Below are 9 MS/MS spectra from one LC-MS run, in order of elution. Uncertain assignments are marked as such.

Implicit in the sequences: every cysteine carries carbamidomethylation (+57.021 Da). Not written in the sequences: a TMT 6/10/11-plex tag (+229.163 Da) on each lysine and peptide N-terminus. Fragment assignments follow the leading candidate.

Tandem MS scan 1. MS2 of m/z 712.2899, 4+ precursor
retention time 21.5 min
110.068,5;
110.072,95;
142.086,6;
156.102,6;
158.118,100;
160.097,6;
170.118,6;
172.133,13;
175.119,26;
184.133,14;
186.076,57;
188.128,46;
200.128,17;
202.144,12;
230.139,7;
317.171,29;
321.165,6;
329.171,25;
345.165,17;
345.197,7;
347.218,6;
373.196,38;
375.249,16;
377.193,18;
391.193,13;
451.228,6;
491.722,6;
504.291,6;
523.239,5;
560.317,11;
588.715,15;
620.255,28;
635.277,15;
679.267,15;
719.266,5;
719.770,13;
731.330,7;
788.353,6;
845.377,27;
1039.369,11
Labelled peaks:
m/z 110.072: immonium H
m/z 175.119: y1
m/z 345.197: b1
m/z 391.193: y3
m/z 491.722: y9²⁺
m/z 588.715: b8²⁺
m/z 620.255: b3
m/z 719.266: b10²⁺
m/z 731.330: y6
m/z 788.353: y7
m/z 845.377: y8
m/z 1039.369: b7
Leading candidate: DCN[+0.9840]SCGDHFNPDGASHGGPQDTDR
Chance of being right: 90%
Cleavages seen: 11 of 23 | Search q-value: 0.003 | Protein: Copper chaperone for superoxide dismutase (Ccs, Q9WU84) | Residues: 140-163 | Organism: Mus musculus | Residues whose order the peaks leave open: C2-N3, S4-D7, F9-N10, P11-S15, P19-D21, T22-D23

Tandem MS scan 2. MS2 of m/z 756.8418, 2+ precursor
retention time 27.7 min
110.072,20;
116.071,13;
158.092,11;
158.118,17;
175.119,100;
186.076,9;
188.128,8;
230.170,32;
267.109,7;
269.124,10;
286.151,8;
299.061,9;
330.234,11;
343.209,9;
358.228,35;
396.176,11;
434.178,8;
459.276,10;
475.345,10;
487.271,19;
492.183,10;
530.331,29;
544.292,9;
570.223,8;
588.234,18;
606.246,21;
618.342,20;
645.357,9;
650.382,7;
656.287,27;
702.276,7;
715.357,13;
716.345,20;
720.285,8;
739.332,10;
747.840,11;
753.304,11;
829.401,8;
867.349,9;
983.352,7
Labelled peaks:
m/z 158.092: y1-NH3
m/z 175.119: y1
m/z 230.170: whole tag
m/z 286.151: y2-H2O
m/z 330.234: a1
m/z 358.228: b1
m/z 459.276: a2
m/z 487.271: b2
m/z 530.331: y4
m/z 544.292: b3
m/z 716.345: b5
m/z 747.840: precursor-H2O²⁺
m/z 983.352: b7
Leading candidate: QEGGDNDLIER with a calcium ion in place of two protons (+37.947 Da); the site is not settled
Chance of being right: 90%
Protein: Adenylosuccinate lyase (Adsl, P54822) | Residues: 416-426 | Organism: Mus musculus

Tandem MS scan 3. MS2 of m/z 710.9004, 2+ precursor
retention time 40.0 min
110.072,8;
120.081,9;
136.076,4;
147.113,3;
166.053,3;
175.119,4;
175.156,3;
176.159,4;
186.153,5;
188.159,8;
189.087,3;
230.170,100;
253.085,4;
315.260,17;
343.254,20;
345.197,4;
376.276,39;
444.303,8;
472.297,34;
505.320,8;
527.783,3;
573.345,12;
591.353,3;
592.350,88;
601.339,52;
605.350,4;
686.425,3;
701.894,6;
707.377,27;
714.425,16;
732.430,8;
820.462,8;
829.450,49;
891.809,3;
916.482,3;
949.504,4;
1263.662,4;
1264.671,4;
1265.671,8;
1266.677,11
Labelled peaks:
m/z 230.170: whole tag
m/z 315.260: a1
m/z 343.254: b1
m/z 376.276: y1
m/z 444.303: a2
m/z 472.297: b2
m/z 505.320: y2
m/z 573.345: a3
m/z 592.350: y3
m/z 601.339: b3
m/z 686.425: a4
m/z 701.894: precursor-H2O²⁺
m/z 707.377: y4
m/z 714.425: b4
m/z 820.462: y5
m/z 829.450: b5
m/z 916.482: b6
m/z 949.504: y6
Leading candidate: LEELN[+0.9840]SEK
Chance of being right: 99%
Cleavages seen: 7 of 7 | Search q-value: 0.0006 | Protein: Glycogen debranching enzyme (Agl, F8VPN4) | Residues: 378-385 | Organism: Mus musculus | Residues whose order the peaks leave open: none

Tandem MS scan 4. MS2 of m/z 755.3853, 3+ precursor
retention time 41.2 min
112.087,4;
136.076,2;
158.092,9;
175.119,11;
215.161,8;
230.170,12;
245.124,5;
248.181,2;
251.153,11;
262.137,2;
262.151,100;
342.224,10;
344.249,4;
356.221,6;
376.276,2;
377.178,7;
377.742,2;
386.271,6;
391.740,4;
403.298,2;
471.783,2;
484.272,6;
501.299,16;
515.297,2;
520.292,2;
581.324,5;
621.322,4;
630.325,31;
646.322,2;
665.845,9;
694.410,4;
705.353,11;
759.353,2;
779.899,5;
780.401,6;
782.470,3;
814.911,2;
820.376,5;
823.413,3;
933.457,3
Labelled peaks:
m/z 112.087: immonium R-NH3
m/z 230.170: whole tag
m/z 251.153: b2²⁺
m/z 356.221: b4²⁺
m/z 386.271: b1
m/z 391.740: b5²⁺
m/z 484.272: b2-NH3
m/z 501.299: b2
m/z 520.292: b8-H2O²⁺
m/z 581.324: b3-NH3
m/z 621.322: b10-H2O²⁺
m/z 630.325: b10²⁺
m/z 665.845: b11²⁺
m/z 694.410: b4-NH3
m/z 779.899: b13²⁺
m/z 780.401: b13²⁺ iso1
m/z 782.470: b5
m/z 823.413: b14²⁺
Leading candidate: RDPLASTSSDALDSLQNSGT
Chance of being right: 65%

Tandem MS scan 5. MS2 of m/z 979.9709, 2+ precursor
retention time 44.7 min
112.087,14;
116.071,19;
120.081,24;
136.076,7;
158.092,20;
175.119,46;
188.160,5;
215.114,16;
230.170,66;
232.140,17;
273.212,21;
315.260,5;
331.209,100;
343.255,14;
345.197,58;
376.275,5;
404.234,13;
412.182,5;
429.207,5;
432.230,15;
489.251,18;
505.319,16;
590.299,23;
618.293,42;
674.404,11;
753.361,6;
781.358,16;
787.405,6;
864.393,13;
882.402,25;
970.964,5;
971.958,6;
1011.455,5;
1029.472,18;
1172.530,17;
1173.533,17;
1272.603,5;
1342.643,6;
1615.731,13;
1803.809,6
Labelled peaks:
m/z 112.087: immonium R-NH3
m/z 120.081: immonium F
m/z 136.076: immonium Y
m/z 158.092: y1-NH3
m/z 175.119: y1
m/z 215.114: y2-NH3
m/z 230.170: whole tag
m/z 232.140: y2
m/z 331.209: y3
m/z 345.197: b1
m/z 404.234: a2
m/z 429.207: y4-NH3
m/z 432.230: b2
m/z 489.251: b3
m/z 590.299: a4
m/z 618.293: b4
m/z 753.361: a5
m/z 781.358: b5
m/z 787.405: y7
m/z 864.393: b6-H2O
m/z 882.402: b6
m/z 970.964: precursor-H2O²⁺
m/z 1011.455: b7-H2O
m/z 1029.472: b7
m/z 1172.530: b8
m/z 1173.533: b8 iso1
Leading candidate: DSGEYTFE[+14.0157]VQNDVGR
Chance of being right: 90%
Cleavages seen: 11 of 14 | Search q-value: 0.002 | Protein: Titin (Ttn, A2ASS6) | Residues: 5533-5547 | Organism: Mus musculus | Residues whose order the peaks leave open: V9-D12

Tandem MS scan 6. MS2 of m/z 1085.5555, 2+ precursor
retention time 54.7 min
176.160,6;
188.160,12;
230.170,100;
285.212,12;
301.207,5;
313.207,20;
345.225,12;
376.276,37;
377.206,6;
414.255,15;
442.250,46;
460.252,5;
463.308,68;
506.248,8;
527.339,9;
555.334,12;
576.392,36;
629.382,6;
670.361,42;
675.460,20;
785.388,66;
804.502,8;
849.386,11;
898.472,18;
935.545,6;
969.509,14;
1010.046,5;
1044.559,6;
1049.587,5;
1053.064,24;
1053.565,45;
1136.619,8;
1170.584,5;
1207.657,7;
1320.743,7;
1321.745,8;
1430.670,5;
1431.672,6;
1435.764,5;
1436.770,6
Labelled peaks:
m/z 230.170: whole tag
m/z 376.276: y1
m/z 377.206: b1
m/z 442.250: b2-CH4SO
m/z 463.308: y2
m/z 506.248: b2
m/z 555.334: b3-CH4SO
m/z 576.392: y3
m/z 670.361: b4-CH4SO
m/z 675.460: y4
m/z 785.388: b5-CH4SO
m/z 804.502: y5
m/z 849.386: b5
m/z 898.472: b6-CH4SO
m/z 935.545: y6
m/z 969.509: b7-CH4SO
m/z 1049.587: y7
m/z 1053.064: precursor-CH4SO²⁺
m/z 1053.565: precursor-CH4SO²⁺ iso1
m/z 1136.619: y8
m/z 1170.584: b9-CH4SO
m/z 1207.657: y9
m/z 1320.743: y10
m/z 1321.745: y10 iso1
m/z 1430.670: b11-CH4SO
m/z 1431.672: b11-CH4SO iso1
m/z 1435.764: y11
m/z 1436.770: y11 iso1
Leading candidate: M[+15.9949]EIDDLASNMEVISK selected as M+1
Chance of being right: 70%

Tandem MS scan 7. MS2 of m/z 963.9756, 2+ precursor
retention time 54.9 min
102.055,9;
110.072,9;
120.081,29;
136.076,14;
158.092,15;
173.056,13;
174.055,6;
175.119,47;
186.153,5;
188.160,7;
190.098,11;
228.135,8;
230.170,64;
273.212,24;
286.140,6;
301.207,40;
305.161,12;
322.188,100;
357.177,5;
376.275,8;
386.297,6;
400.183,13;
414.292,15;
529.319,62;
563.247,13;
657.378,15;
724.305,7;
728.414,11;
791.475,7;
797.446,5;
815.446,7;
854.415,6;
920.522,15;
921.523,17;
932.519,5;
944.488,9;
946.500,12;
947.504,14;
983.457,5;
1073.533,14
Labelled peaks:
m/z 102.055: immonium E
m/z 120.081: immonium F
m/z 158.092: y1-NH3
m/z 175.119: y1
m/z 230.170: whole tag
m/z 273.212: a1
m/z 301.207: b1
m/z 305.161: y2-NH3
m/z 322.188: y2
m/z 357.177: int LDQ
m/z 386.297: a2
m/z 414.292: b2
m/z 529.319: b3
m/z 657.378: b4
m/z 724.305: y5-NH3
m/z 728.414: b5
m/z 815.446: b6
m/z 854.415: y6
m/z 944.488: b7
m/z 983.457: y7
m/z 1073.533: b8
Leading candidate: ALDQASEEIW[+3.9949]NDFR
Chance of being right: 85%
Cleavages seen: 10 of 13 | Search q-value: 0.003 | Protein: Methionine aminopeptidase 2 (Metap2, O08663) | Residues: 157-170 | Organism: Mus musculus | Residues whose order the peaks leave open: I9-D12

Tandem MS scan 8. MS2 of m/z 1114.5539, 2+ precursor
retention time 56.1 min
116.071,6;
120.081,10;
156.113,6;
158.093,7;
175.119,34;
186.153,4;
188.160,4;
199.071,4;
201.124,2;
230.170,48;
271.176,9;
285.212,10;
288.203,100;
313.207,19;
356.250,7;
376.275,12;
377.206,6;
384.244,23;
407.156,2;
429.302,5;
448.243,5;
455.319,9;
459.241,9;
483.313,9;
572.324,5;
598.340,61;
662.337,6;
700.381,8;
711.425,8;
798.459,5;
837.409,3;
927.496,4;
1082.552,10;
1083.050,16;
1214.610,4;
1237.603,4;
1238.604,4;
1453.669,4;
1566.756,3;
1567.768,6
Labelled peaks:
m/z 120.081: immonium F
m/z 158.093: y1-NH3
m/z 175.119: y1
m/z 230.170: whole tag
m/z 271.176: y2-NH3
m/z 288.203: y2
m/z 377.206: b1
m/z 384.244: b2-CH4SO
m/z 407.156: int SGFD
m/z 448.243: b2
m/z 483.313: b3-CH4SO
m/z 598.340: b4-CH4SO
m/z 662.337: b4
m/z 711.425: b5-CH4SO
m/z 798.459: b6-CH4SO
m/z 837.409: y7
m/z 927.496: b7-CH4SO
m/z 1082.552: precursor-CH4SO²⁺
m/z 1083.050: precursor-CH4SO²⁺ iso1
m/z 1214.610: b10-CH4SO
m/z 1237.603: y11
m/z 1238.604: y11 iso1
m/z 1453.669: y13
m/z 1566.756: y14
Leading candidate: M[+15.9949]AVDISESEAIE[+14.0157]SGFDIR
Chance of being right: 30%
Next best: M[+15.9949]AVDISESEAIESGFD[+14.0157]IR (5%)
Too few site-determining ions to place the modification firmly.

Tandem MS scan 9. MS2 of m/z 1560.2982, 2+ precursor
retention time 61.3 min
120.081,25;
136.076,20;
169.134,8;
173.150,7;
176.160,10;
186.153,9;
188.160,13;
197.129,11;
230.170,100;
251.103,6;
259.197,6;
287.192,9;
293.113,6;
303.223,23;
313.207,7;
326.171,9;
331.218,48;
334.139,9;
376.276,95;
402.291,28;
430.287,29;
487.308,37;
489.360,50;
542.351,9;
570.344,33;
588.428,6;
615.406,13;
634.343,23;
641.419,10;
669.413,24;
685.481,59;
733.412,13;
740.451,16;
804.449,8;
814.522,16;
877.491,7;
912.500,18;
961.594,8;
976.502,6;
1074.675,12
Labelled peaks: no assignments
Leading candidate: unassigned

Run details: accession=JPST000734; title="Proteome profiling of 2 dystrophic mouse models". Species sampled: Mus musculus. Proteome profiling of tibialis anterior muscle from wild-type C57BL/6 mice and two dystrophin-deficient Duchenne muscular dystrophy models (mdx and mdx52) at three ages, with three mice per group. Each age was analysed as one TMT10 set containing all three genotypes, then fractionated by peptide isoelectric focusing. Sample conditions: strain: C57BL/6 background; material: tibialis anterior muscle; health: mixed: healthy and Duchenne muscular dystrophy models; multiplexed genotypes: wild type, mdx, mdx52 (3 mice each); fraction: IEF fraction 09. The digest was prepared with trypsin. Instrument: Q Exactive (fragmentation by HCD).